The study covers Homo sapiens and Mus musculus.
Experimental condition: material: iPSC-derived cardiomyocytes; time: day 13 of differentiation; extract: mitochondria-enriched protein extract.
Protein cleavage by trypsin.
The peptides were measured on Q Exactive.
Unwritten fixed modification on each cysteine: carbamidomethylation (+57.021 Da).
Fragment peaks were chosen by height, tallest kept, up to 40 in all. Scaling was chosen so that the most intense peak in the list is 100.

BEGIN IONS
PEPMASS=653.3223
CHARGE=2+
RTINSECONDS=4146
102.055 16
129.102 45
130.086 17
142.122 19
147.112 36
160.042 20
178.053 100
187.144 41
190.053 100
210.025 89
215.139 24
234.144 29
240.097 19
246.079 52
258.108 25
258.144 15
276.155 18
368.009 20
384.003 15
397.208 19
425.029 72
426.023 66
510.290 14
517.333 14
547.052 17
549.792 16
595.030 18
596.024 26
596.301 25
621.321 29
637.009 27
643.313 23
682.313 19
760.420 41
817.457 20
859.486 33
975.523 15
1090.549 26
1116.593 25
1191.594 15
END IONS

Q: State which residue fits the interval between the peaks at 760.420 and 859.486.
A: With a residue mass of 99.068, valine (V) matches the gap of 99.066.

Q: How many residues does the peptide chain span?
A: It contains 10 residues.

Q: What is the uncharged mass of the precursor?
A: 1304.630 Da, i.e. (m/z − 1.00728) × 2.

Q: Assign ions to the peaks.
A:
147.112 → y1 +K
276.155 → y2 +E
517.333 → y4 +LK
760.420 → y6 +NE
859.486 → y7 +V
1116.593 → y9 +EQ
190.053 → b1 +(ac)-M(ox)
129.102 → y1-H2O
130.086 → y1-NH3
258.144 → y2-H2O
549.792 → y9-H2O²⁺
621.321 → prec-CH4SO²⁺
102.055 → immonium E

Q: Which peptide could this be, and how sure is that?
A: (ac)-M(ox)EQVNELKEK (secure, 99%)

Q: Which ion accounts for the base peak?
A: The m/z 190.053 peak is b1, meaning the first residue (M), charge 1+.

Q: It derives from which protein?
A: Stress-induced-phosphoprotein 1 (STIP1, P31948, Homo sapiens), residues 1 to 10; number of other genes with the same peptide: 1.

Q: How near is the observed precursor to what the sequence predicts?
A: theoretical_mz=653.3214; error=+1.4 ppm.

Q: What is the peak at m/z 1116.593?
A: You are looking at y9 at m/z 1116.593, which corresponds to the last 9 residues (EQVNELKEK), charge 1+.